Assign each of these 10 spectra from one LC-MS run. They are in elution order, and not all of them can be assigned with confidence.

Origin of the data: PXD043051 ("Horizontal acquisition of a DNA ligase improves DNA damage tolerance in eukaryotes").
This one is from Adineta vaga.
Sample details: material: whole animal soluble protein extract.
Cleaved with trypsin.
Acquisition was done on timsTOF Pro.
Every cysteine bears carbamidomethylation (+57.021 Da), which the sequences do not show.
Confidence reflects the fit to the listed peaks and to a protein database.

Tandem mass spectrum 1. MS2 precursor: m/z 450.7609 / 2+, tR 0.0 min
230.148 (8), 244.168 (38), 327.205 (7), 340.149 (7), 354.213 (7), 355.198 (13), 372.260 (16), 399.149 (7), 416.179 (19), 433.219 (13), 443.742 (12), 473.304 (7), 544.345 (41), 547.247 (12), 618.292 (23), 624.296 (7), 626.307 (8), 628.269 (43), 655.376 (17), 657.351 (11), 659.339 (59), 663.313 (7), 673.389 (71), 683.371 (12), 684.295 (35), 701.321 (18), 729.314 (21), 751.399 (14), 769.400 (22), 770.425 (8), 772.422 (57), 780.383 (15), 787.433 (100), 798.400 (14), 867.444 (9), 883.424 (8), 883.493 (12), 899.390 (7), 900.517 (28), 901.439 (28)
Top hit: KLAESQPK
Posterior probability: 60%
Assigned peaks:
| m/z | ion |
|---|---|
| 244.168 | y2 |
| 354.213 | y3-H2O |
| 355.198 | y3-NH3 |
| 416.179 | AESQ internal |
| 657.351 | b6 |
| 659.339 | y6 |
| 772.422 | y7 |
| 900.517 | p |

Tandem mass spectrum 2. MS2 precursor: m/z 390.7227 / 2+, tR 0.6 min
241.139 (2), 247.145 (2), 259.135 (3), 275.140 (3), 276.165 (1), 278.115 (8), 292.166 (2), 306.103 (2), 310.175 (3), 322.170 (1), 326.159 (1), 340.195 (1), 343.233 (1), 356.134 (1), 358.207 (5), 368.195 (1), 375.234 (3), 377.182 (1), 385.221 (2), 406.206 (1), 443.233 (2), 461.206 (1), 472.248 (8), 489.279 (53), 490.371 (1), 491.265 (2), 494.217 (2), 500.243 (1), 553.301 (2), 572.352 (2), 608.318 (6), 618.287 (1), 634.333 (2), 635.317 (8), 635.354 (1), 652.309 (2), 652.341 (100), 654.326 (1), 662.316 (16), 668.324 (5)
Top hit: KYGGSLR
Posterior probability: 30%
Assigned peaks:
| m/z | ion |
|---|---|
| 275.140 | b2-NH3 |
| 278.115 | YGG internal |
| 292.166 | b2 |
| 358.207 | y3-NH3 |
| 375.234 | y3 |
| 406.206 | b4 |
| 472.248 | y5-NH3 |
| 489.279 | y5 |
| 634.333 | y6-H2O |
| 635.317 | y6-NH3 |
| 652.341 | y6 |

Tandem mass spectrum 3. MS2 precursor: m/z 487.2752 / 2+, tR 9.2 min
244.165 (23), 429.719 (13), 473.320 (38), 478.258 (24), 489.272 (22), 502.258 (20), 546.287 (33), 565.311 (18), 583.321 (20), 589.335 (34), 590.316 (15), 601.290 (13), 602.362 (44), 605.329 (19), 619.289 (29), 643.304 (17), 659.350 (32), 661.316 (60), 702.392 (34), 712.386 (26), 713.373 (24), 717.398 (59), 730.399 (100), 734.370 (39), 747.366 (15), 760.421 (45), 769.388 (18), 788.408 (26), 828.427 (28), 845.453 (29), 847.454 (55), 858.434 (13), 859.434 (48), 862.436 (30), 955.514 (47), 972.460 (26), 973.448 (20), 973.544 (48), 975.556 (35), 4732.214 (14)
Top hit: KQGAPTFPK
Posterior probability: 95%
PTMs: none | Molecular formula: C45H72N12O12 | Mass error: -3.5 ppm
Assigned peaks:
| m/z | ion |
|---|---|
| 244.165 | y2 |
| 565.311 | b6-H2O |
| 583.321 | b6 |
| 589.335 | y5 |
| 717.398 | y7 |
| 828.427 | y8-NH3 |
| 845.453 | y8 |
| 973.544 | p |

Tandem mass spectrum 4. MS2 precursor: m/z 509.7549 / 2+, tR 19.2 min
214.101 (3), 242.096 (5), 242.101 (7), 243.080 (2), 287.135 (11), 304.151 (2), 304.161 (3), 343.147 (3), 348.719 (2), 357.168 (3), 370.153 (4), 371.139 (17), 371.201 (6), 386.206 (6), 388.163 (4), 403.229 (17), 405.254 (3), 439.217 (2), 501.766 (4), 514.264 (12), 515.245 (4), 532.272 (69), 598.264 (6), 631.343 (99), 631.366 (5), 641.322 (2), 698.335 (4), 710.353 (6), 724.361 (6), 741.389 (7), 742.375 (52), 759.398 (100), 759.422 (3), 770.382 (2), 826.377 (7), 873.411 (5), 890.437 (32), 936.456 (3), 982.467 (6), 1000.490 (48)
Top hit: QMQVEVER
Posterior probability: 99%
PTMs: none | Molecular formula: C41H71N13O15S | Mass error: +3.8 ppm
Assigned peaks:
| m/z | ion |
|---|---|
| 242.096 | b2-H2O |
| 243.080 | b2-NH3 |
| 287.135 | y2-NH3 |
| 304.161 | y2 |
| 370.153 | b3-H2O |
| 371.139 | b3-NH3 |
| 371.201 | y6-H2O^2 |
| 386.206 | y3-NH3 |
| 388.163 | b3 |
| 403.229 | y3 |
| 514.264 | y4-H2O |
| 515.245 | y4-NH3 |
| 532.272 | y4 |
| 598.264 | b5-H2O |
| 631.343 | y5 |
| 741.389 | y6-H2O |
| 742.375 | y6-NH3 |
| 759.398 | y6 |
| 826.377 | b7-H2O |
| 873.411 | y7-NH3 |
| 890.437 | y7 |

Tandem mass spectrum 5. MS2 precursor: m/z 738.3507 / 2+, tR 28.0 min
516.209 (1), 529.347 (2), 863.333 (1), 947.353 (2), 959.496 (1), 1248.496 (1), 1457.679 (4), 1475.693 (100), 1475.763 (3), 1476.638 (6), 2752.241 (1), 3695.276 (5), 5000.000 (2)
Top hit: ERDDCAAEAAVLR
Posterior probability: 60%
Assigned peaks:
| m/z | ion |
|---|---|
| 516.209 | b4 |
| 529.347 | y5 |
| 947.353 | b8 |
| 1475.693 | p |

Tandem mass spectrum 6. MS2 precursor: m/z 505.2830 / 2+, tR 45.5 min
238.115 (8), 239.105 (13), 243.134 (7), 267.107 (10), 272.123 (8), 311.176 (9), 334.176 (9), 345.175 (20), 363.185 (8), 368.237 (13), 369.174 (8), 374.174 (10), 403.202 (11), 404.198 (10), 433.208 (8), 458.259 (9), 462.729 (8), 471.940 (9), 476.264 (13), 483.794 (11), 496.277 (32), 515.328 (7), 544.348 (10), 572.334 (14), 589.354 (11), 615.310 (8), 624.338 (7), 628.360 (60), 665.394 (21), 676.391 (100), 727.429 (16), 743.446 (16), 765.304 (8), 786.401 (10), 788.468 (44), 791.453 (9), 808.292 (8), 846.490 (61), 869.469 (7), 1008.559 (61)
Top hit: YGLSIIESK
Posterior probability: 90%
PTMs: none | Molecular formula: C46H76N10O15 | Mass error: +2.3 ppm
Assigned peaks:
| m/z | ion |
|---|---|
| 243.134 | IE internal |
| 334.176 | b3 |
| 345.175 | y3-H2O |
| 363.185 | y3 |
| 403.202 | b4-H2O |
| 458.259 | y4-H2O |
| 476.264 | y4 |
| 496.277 | p-H2O^2 |
| 572.334 | y5-NH3 |
| 589.354 | y5 |
| 676.391 | y6 |
| 846.490 | y8 |

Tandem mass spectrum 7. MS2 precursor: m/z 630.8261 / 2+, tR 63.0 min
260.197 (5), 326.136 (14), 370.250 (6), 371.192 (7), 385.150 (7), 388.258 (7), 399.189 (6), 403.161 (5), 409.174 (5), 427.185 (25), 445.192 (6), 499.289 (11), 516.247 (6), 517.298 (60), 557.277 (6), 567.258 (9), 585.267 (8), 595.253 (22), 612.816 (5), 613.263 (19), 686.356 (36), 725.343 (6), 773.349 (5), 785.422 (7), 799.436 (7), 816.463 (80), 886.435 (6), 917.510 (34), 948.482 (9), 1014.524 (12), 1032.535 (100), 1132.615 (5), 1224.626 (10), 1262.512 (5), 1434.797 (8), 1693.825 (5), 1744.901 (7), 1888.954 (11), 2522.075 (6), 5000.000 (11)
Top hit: EVDTWIEQLK
Posterior probability: 99%
PTMs: none | Molecular formula: C57H89N13O19 | Mass error: -1.7 ppm
Assigned peaks:
| m/z | ion |
|---|---|
| 260.197 | y2 |
| 326.136 | b3-H2O |
| 371.192 | IEQ internal |
| 385.150 | DTW-H2O internal |
| 388.258 | y3 |
| 403.161 | DTW internal |
| 427.185 | b4-H2O |
| 445.192 | b4 |
| 499.289 | y4-H2O |
| 516.247 | DTWI internal |
| 517.298 | y4 |
| 613.263 | b5-H2O |
| 799.436 | y6-NH3 |
| 816.463 | y6 |
| 917.510 | y7 |
| 1014.524 | y8-H2O |
| 1032.535 | y8 |

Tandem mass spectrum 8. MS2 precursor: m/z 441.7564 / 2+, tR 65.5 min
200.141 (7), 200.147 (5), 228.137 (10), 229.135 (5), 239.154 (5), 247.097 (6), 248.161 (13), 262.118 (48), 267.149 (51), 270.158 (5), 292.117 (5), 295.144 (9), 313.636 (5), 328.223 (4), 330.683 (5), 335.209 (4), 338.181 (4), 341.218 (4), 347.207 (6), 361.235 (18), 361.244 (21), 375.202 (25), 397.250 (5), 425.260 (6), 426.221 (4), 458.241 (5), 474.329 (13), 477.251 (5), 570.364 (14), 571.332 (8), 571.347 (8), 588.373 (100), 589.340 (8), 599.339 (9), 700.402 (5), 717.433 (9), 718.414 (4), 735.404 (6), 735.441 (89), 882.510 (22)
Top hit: FFNILTK
Posterior probability: 95%
PTMs: none | Molecular formula: C44H67N9O10 | Mass error: -3.2 ppm
Assigned peaks:
| m/z | ion |
|---|---|
| 200.141 | NI-CO internal |
| 228.137 | NI internal |
| 248.161 | y2 |
| 262.118 | FN internal |
| 267.149 | a2 |
| 295.144 | b2 |
| 328.223 | ILT internal |
| 341.218 | NIL internal |
| 361.244 | y3 |
| 375.202 | FNI internal |
| 474.329 | y4 |
| 570.364 | y5-H2O |
| 571.347 | y5-NH3 |
| 588.373 | y5 |
| 717.433 | y6-H2O |
| 718.414 | y6-NH3 |
| 735.441 | y6 |
| 882.510 | p |

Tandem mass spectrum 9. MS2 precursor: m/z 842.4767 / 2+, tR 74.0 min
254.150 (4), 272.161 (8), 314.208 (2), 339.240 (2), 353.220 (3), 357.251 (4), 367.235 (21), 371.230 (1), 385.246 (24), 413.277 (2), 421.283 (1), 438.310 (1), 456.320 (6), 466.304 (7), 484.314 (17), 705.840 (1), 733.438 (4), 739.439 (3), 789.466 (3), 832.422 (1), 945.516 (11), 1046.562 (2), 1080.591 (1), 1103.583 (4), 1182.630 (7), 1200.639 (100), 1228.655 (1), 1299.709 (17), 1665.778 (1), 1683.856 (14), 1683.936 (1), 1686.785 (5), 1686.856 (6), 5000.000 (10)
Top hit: AVTIVPGTPDQIGFIR
Posterior probability: 90%
PTMs: none | Molecular formula: C77H126N20O22 | Mass error: +2.0 ppm
Assigned peaks:
| m/z | ion |
|---|---|
| 254.150 | b3-H2O |
| 272.161 | b3 |
| 314.208 | VTI internal |
| 357.251 | a4 |
| 367.235 | b4-H2O |
| 385.246 | b4 |
| 413.277 | VTIV internal |
| 456.320 | a5 |
| 466.304 | b5-H2O |
| 484.314 | b5 |
| 733.438 | y6 |
| 739.439 | b8 |
| 945.516 | y8 |
| 1046.562 | y9 |
| 1103.583 | y10 |
| 1182.630 | y11-H2O |
| 1200.639 | y11 |
| 1299.709 | y12 |

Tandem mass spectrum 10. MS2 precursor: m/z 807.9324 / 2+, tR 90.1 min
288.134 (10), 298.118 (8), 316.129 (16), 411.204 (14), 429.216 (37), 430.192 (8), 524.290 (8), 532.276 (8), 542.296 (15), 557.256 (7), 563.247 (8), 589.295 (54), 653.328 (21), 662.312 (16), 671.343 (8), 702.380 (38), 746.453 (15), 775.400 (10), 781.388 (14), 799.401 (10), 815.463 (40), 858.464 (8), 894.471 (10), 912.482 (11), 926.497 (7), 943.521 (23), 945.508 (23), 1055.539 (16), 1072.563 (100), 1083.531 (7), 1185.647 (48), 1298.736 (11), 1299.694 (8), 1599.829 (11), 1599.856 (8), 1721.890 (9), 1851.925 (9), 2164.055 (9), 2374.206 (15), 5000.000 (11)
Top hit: DSINLQGLIVDWNK
Posterior probability: 85%
PTMs: none | Molecular formula: C72H115N19O23 | Mass error: +5.5 ppm
Assigned peaks:
| m/z | ion |
|---|---|
| 430.192 | b4 |
| 653.328 | b6-H2O |
| 671.343 | b6 |
| 799.401 | p-NH3^2 |
| 926.497 | y8-H2O |
| 1055.539 | y9-NH3 |
| 1072.563 | y9 |
| 1185.647 | y10 |
| 1299.694 | y11 |